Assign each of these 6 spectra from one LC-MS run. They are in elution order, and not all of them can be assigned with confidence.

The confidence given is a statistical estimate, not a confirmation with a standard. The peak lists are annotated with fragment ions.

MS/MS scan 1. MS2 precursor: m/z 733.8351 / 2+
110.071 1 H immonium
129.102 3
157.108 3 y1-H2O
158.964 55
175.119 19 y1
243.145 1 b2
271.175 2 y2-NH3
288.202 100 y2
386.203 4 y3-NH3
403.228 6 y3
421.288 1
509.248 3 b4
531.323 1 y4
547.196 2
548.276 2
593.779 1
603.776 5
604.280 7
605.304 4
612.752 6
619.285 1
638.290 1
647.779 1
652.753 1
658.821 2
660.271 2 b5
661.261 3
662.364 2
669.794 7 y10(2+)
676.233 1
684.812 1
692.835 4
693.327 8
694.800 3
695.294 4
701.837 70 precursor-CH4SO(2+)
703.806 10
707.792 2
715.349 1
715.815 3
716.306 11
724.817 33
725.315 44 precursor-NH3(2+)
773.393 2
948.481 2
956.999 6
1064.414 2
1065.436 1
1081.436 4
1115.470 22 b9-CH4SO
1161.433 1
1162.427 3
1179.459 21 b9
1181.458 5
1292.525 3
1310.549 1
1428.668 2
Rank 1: KNHEEEM(ox)KDLR plus a sodium ion in place of a proton (+21.982 Da), site not determined
Confidence: good
Organism: Homo sapiens

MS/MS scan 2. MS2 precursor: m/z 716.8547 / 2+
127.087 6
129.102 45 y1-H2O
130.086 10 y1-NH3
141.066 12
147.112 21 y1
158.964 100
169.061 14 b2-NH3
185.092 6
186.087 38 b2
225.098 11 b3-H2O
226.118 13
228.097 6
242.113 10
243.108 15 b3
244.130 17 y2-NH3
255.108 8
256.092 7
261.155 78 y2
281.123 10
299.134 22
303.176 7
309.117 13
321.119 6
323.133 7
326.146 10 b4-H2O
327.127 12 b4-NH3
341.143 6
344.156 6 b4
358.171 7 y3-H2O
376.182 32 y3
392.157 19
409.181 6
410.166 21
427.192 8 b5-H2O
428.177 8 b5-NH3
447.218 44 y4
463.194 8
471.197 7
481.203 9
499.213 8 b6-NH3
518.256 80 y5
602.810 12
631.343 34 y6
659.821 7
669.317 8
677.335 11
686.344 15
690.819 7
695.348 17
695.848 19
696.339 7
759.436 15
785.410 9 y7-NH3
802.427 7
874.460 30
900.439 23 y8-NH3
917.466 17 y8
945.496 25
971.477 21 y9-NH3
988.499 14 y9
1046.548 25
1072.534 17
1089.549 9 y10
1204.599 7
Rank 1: ANGTTADK(carb)IAADNK
Confidence: good
Precursor mass error: -0.4 ppm
Matched intensity: 52%
Bond coverage: 11 of 13
Organism: Staphylococcus aureus

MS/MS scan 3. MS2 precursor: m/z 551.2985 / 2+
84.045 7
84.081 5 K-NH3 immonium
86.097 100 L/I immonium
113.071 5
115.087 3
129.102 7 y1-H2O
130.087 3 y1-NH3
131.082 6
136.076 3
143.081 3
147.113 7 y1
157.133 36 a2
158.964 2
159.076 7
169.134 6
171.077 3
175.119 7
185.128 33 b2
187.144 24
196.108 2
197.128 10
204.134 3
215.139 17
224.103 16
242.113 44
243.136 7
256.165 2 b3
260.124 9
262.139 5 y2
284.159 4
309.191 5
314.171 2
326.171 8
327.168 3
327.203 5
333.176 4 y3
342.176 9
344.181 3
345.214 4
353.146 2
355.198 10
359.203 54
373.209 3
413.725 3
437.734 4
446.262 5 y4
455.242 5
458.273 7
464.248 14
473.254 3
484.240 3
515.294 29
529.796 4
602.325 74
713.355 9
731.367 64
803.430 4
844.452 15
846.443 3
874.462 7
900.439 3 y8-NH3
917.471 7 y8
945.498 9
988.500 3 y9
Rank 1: IAADNK(carb)LADK
Confidence: fair

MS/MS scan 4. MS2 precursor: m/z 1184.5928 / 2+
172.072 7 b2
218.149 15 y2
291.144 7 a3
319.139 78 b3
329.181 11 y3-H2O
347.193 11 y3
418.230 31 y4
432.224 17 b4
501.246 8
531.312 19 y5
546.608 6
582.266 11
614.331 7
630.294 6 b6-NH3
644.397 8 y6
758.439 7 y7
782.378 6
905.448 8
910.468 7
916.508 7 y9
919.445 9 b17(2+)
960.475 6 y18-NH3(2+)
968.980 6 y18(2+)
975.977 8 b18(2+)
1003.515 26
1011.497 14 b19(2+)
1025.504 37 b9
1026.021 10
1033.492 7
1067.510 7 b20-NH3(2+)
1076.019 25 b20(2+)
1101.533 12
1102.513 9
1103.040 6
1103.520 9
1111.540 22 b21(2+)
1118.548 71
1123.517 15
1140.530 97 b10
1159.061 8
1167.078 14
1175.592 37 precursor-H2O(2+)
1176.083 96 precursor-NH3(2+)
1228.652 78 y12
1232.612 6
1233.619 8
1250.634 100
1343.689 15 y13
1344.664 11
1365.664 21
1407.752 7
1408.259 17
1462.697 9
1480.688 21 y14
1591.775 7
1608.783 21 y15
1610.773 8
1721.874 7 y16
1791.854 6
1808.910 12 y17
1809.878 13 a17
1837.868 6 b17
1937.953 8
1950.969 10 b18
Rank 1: NGFIQSLKDDPSQSANLLAEAK and a sodium ion in place of a proton (+21.982 Da), position not fixed by the fragments
Confidence: good
Organism: Staphylococcus aureus

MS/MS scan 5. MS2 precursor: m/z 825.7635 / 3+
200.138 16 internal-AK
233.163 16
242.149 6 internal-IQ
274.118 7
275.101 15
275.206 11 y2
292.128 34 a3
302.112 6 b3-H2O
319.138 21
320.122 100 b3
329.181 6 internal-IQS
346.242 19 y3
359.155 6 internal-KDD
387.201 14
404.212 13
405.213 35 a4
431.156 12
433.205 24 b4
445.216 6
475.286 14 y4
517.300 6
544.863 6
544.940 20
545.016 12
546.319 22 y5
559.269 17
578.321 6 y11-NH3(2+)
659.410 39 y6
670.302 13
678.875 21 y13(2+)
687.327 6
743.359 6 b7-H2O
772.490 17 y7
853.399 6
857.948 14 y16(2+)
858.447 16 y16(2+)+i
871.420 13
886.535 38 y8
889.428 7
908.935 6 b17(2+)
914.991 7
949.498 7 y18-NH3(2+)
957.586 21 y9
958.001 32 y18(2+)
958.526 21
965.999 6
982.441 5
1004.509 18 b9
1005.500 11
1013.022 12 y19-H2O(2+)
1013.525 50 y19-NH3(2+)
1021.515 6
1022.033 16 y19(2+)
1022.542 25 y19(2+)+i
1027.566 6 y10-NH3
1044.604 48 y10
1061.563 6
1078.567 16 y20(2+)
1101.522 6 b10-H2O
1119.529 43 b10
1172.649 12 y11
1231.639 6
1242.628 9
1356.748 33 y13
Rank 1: N(deam)GFIQSLKDDPSQSANLLAEAKK
Confidence: firm
Precursor mass error: +1.4 ppm
Matched intensity: 74%
Bond coverage: 16 of 22
Organism: Staphylococcus aureus

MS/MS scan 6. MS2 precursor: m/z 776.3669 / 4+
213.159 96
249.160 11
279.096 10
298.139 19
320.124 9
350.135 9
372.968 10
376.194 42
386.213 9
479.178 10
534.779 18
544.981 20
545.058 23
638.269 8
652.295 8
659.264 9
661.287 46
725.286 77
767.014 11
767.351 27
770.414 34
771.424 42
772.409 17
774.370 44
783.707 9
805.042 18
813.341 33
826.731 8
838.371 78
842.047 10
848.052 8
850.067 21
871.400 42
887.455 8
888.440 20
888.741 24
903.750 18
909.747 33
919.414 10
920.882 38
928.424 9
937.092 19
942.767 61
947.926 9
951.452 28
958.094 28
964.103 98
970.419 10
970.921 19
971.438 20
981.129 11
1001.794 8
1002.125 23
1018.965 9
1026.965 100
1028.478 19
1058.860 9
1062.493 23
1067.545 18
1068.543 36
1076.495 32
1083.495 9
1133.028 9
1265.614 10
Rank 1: not identified

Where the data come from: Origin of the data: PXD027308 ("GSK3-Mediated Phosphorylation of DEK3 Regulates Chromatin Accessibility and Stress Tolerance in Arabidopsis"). This sample is of Arabidopsis thaliana origin. Experimental condition: material: seedling nuclei; time: 10 days old; treatment: GFP immunoprecipitation; extract: anti-GFP pull-down of cross-linked nuclear extract. The protein sample was treated with trypsin for digestion. Fragmentation: HCD; instrument: Q Exactive.